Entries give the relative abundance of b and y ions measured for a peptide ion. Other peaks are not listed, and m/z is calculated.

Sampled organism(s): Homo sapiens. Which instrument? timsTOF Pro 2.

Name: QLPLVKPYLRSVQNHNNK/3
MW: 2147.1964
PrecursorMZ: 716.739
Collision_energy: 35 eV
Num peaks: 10
375.199 999 y3
605.326 964 y10^2+
735.384 866 y12^2+
799.432 91 y13^2+
848.966 489 y14^2+
905.508 824 y15^2+
954.034 538 y16^2+
1001.553 580 b17^2+
1469.761 342 y12
1597.856 245 y13

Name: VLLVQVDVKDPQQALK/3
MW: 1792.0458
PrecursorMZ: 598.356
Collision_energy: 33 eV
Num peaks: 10
213.160 177 b2
326.244 263 b3
459.293 250 y4
684.404 253 y6
734.412 579 y13^2+
790.954 999 y14^2+
823.977 334 b15^2+
847.496 250 y15^2+
866.535 175 b8
927.526 222 y8

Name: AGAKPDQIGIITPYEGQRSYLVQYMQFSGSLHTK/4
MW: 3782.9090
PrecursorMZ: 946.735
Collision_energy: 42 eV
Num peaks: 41
248.160 616 y2
334.672 561 b7^2+
391.214 675 b8^2+
419.725 654 b9^2+
476.267 561 b10^2+
502.762 589 y9^2+
532.809 670 b11^2+
568.282 745 y10^2+
583.332 664 b12^2+
585.336 394 y5
642.357 410 y6
649.814 49 y11^2+
668.336 502 b7
729.389 529 y7
763.377 410 y13^2+
781.420 340 b8
819.919 788 y14^2+
838.442 421 b9
870.452 508 b17^2+
876.457 524 y8
948.502 999 b18^2+
951.526 135 b10
992.018 330 b19^2+
1004.516 540 y9
1064.610 367 b11
1073.550 702 b20^2+
1115.557 437 y19^2+
1135.556 561 y10
1165.658 454 b12
1179.626 362 b22^2+
1243.656 572 b23^2+
1298.620 270 y11
1310.137 189 y22^2+
1325.187 367 b24^2+
1360.661 146 y23^2+
1390.707 508 b25^2+
1426.678 216 y12
1454.737 508 b26^2+
1473.745 124 y25^2+
1502.255 49 y26^2+
1525.747 54 y13

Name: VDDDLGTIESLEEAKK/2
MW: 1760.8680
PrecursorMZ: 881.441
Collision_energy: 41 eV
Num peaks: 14
330.130 999 b3
445.157 394 b4
475.287 281 y4
558.241 682 b5
604.330 204 y5
717.414 633 y6
804.446 999 y7
829.394 514 b8
933.489 380 y8
958.436 528 b9
1045.468 661 b10
1046.573 324 y9
1147.620 478 y10
1204.642 633 y11

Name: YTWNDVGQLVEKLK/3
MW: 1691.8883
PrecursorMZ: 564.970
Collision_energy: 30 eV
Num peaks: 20
265.118 483 b2
365.247 648 y6^2+
388.292 529 y3
457.787 567 y8^2+
517.334 605 y4
564.835 436 y10^2+
616.403 631 y5
621.856 567 y11^2+
680.267 381 b5
714.896 597 y12^2+
729.487 593 y6
765.420 999 y13^2+
779.336 85 b6
836.357 372 b7
857.545 453 y7
914.567 330 y8
1013.635 318 y9
1128.662 119 y10
1176.568 258 b10
1242.705 284 y11

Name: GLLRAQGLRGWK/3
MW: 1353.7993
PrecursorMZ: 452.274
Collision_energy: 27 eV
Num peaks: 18
333.192 457 y2
390.214 377 y3
440.298 542 b4
458.262 481 y8^2+
483.304 485 b9^2+
511.335 565 b5
511.815 947 b10^2+
536.312 481 y9^2+
546.315 217 y4
592.854 999 y10^2+
604.854 523 b11^2+
639.394 325 b6
649.396 306 y11^2+
659.399 165 y5
696.415 377 b7
716.420 363 y6
809.499 420 b8
915.516 382 y8

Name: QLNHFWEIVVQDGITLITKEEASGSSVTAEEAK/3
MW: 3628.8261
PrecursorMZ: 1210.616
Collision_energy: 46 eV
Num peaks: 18
476.235 867 y4
493.252 784 b4
640.320 405 b5
648.320 669 y6
834.420 768 y8
890.954 462 b15^2+
921.452 619 y9
975.997 553 y19^2+
1065.506 281 y11
1136.543 528 y12
1183.131 999 b20^2+
1247.652 322 b21^2+
1265.586 264 y13
1394.628 503 y14
1394.722 74 b11
1398.714 545 b25^2+
1495.764 685 y28^2+
1642.328 660 b30^2+

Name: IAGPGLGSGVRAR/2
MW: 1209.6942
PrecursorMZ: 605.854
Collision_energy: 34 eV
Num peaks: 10
246.156 672 y2
396.224 390 b5
402.257 999 y3
501.326 82 y4
645.379 91 y6
702.401 200 y7
710.383 972 b9
809.452 536 b10
872.506 254 y9
1026.580 409 y11